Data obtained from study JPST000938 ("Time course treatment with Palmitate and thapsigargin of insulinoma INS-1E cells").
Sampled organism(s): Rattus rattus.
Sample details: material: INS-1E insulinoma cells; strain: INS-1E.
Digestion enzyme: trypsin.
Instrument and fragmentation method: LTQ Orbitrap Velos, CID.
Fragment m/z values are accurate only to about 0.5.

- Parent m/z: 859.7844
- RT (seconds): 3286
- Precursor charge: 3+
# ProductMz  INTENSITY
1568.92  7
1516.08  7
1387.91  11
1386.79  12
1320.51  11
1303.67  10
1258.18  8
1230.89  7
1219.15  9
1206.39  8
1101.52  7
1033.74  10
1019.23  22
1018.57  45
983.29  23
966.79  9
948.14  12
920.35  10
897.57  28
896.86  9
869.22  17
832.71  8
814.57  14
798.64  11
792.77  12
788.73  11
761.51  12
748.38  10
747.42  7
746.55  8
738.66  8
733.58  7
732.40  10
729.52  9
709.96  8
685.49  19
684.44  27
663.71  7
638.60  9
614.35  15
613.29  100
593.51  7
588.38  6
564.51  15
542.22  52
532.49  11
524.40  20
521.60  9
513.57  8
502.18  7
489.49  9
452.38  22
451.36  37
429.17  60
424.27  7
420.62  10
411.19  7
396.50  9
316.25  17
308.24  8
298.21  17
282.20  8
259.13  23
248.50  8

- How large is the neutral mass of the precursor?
  2576.331 Da, obtained as 3 × (m/z − 1.00728).

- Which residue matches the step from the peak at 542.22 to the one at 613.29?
  The two peaks differ by 71.07; this matches alanine (A), residue mass 71.04.

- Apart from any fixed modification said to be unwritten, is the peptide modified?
  Yes, list acetylation on the N-terminus, oxidation on M11 and an iTRAQ 8-plex tag on K22.

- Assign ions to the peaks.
    451.36 y1 +K[iTRAQ8plex]
  564.51 y2 +L
  663.71 y3 +V
  792.77 y4 +E
  1033.74 y6 +LQ
  709.96 y10 2+
  983.29 y16 2+
  1018.57 y17 2+ +A
  429.17 b4
  542.22 b5 +I
  613.29 b6 +A
  684.44 b7 +A
  798.64 b9 +GG
  897.57 b10 +V
  1516.08 y11-H2O
  411.19 b4-H2O
  524.40 b5-H2O
  614.35 b6 M+1

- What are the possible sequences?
  [Acetyl]-AEEGIAAGGVM[Oxidation]DVNTALQEVLK[iTRAQ8plex], 0.99